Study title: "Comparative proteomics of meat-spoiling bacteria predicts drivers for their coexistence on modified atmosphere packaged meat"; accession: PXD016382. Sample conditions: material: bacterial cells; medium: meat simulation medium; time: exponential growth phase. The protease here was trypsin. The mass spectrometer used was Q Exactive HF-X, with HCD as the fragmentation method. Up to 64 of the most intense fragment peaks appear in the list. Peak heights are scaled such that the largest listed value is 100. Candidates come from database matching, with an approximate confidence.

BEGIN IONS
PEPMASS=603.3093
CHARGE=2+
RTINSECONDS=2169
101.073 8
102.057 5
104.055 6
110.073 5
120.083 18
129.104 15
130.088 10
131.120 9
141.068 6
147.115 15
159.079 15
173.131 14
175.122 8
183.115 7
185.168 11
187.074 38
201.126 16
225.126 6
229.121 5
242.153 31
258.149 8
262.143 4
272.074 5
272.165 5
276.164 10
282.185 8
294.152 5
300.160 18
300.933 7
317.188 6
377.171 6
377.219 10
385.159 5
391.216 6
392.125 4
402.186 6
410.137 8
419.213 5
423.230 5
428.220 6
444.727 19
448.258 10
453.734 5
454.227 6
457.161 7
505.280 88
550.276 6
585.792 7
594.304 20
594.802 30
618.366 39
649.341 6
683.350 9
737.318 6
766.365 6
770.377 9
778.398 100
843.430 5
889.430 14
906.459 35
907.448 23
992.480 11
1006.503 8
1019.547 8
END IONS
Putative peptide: GELQC(+57.02)IGATTR, firm, 99%
Mods: carbamidomethylation on C5
Theoretical neutral mass: 1204.5870 Da
Share of listed intensity explained: 60%
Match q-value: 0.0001
Order not fixed by the main ion series: G1-E2
Fragment assignments: immonium Q at 101.073, immonium E at 102.057, a2 at 159.079, y1 at 175.122, b2 at 187.074, LQ internal at 242.153, a3 at 272.165, b3 at 300.160, y3 at 377.219, LQC(+57.02) internal at 402.186, b4 at 428.220, y8-H2O++ at 444.727, y4 at 448.258, y8++ at 453.734, y5 at 505.280, parent-H2O++ at 594.304, parent-NH3++ at 594.802, y6 at 618.366, y7 at 778.398, y8-NH3 at 889.430, y8 at 906.459, y9 at 1019.547